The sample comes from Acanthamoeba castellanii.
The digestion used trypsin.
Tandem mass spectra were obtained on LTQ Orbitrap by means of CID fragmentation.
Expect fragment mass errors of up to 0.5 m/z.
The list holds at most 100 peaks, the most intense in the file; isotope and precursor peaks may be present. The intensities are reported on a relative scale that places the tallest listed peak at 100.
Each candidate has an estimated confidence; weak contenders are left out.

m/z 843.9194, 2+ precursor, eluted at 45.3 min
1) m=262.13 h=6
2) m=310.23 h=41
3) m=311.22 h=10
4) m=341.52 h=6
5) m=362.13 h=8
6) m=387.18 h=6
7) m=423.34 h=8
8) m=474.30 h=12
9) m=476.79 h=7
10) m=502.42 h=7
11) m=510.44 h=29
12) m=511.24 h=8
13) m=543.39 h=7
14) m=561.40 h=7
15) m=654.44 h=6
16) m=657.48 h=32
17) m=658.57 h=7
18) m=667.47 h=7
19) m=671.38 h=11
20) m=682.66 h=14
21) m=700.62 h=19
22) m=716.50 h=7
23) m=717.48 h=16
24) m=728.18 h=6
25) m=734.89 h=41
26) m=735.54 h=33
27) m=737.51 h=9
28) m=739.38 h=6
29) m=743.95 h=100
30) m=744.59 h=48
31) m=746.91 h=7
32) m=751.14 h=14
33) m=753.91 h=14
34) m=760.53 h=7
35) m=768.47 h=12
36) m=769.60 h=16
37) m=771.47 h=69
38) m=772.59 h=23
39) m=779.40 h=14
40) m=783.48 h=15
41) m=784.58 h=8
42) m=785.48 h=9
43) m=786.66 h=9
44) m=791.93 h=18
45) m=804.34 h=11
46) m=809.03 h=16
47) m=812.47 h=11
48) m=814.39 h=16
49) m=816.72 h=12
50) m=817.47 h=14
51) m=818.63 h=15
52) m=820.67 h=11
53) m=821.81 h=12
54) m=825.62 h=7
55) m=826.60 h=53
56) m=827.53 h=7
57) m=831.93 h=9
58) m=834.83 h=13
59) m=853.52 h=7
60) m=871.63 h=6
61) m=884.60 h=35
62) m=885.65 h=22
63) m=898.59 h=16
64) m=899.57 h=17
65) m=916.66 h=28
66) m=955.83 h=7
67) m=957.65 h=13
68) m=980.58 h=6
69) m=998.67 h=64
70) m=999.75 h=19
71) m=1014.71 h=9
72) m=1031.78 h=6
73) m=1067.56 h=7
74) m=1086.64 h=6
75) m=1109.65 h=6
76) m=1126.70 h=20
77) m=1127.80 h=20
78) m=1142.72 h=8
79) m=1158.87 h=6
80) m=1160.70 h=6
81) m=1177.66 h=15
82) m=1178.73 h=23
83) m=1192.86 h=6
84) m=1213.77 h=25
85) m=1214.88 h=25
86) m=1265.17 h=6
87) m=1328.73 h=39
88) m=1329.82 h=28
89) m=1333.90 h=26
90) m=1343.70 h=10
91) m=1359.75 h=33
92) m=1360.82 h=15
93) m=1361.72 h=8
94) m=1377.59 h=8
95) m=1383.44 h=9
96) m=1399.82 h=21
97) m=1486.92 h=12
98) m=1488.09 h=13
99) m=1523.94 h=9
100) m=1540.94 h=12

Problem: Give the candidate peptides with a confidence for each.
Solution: SISADSQNLNFSIYK (0.99)

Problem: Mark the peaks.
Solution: y2 310.23; y3 423.34; y4 510.44; y5 657.48; y6 771.47; y7 884.60; y8 998.67; y9 1126.70; y10 1213.77; y11 1328.73; y12 1399.82; y12²⁺ 700.62; y13 1486.92; y13²⁺ 743.95; b5 474.30; b6 561.40; b9 916.66; b11 1177.66; b14 1540.94; y8-H2O 980.58; y9-NH3 1109.65; b6-H2O 543.39; b7-H2O 671.38; b8-H2O 785.48; b9-H2O 898.59; b9-NH3 899.57; b11-NH3 1160.70; b13-H2O 1359.75; y4 13C 511.24; y5 13C 658.57; y6 13C 772.59; y7 13C 885.65; y8 13C 999.75; y11 13C 1329.82; b13-H2O 13C 1360.82; y13 13C 1488.09

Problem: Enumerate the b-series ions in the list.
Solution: b5, b6, b9, b11 and b14.